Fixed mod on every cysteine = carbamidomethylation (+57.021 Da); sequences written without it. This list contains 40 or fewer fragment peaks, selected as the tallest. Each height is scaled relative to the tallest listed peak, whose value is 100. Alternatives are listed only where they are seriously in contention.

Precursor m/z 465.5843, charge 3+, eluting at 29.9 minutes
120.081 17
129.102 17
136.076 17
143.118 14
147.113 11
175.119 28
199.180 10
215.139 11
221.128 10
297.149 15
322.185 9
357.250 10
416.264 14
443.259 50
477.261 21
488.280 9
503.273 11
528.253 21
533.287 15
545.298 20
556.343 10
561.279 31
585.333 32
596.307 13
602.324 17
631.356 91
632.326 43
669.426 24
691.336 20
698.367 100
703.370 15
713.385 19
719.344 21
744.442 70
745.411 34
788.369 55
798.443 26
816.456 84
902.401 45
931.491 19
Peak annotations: 175.119 -> y1; 416.264 -> y3; 545.298 -> y4; 632.326 -> y5; 745.411 -> y6; 816.456 -> y7; 477.261 -> y8 2+; 798.443 -> y7-H2O; 561.279 -> b6-H2O; 322.185 -> int(ALH)
Plausible peptides: {"EGAALHALSELQR": "very high, 99%"}
Formula: C59H99N19O20
Theoretical neutral mass: 1393.7314 Da
Precursor mass error: -0.2 ppm
Cleavages seen: 7 of 12
Protein match: SAP domain-containing protein (CHLRE_15g635650v5, A0A0M5MUP5)
Position in protein: 2146-2158
Neutral mass: 1393.731 Da
Order taken from the database: E1-L5, L11-Q12

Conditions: Organism of origin: Chlamydomonas reinhardtii. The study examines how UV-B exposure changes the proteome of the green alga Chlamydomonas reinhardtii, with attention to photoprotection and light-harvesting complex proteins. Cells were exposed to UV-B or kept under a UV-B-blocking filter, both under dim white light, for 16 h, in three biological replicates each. Protease for the digest: trypsin. Note that the instrument was Q Exactive HF.